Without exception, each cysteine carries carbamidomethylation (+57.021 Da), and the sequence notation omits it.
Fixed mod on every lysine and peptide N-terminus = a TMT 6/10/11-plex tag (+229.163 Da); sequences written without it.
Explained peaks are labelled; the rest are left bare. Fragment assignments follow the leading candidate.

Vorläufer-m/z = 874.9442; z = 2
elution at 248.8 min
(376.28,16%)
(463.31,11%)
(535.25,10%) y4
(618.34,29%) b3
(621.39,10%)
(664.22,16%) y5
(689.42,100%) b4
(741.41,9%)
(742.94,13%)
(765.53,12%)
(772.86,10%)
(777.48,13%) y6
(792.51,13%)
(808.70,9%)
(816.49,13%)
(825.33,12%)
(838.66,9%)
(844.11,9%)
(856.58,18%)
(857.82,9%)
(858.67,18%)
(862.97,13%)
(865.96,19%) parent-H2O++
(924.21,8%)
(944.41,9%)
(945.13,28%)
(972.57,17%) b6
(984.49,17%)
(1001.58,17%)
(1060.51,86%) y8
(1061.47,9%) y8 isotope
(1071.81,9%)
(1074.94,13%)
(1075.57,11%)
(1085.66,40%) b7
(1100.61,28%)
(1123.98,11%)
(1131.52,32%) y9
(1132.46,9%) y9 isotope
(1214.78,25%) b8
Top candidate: QFLAPWIESQDW 85%
Chemical formula: C81[13C]4H118N17[15N]O22
Calculated mass: 1747.8773 Da
Precursor error: -2.0 ppm
Share of listed intensity explained: 53%
Backbone bonds with an ion: 5 of 11
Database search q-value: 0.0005
Species: Rattus norvegicus
Measured neutral mass: 1747.874 Da
Cleavage: one end was not made by the enzyme
Order not shown by the fragments: Q1-L3, P5-W6, S9-W12

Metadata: The material is from Rattus norvegicus. Experimental condition: strain: Han Wistar (RjHan:WI); time: 12 weeks on diet; diet: CDAA and CSAA animals mixed in one TMT plex. The protease here was trypsin. Instrument = Orbitrap Fusion Lumos; fragmentation = CID. Fragment tolerance: 0.5 m/z.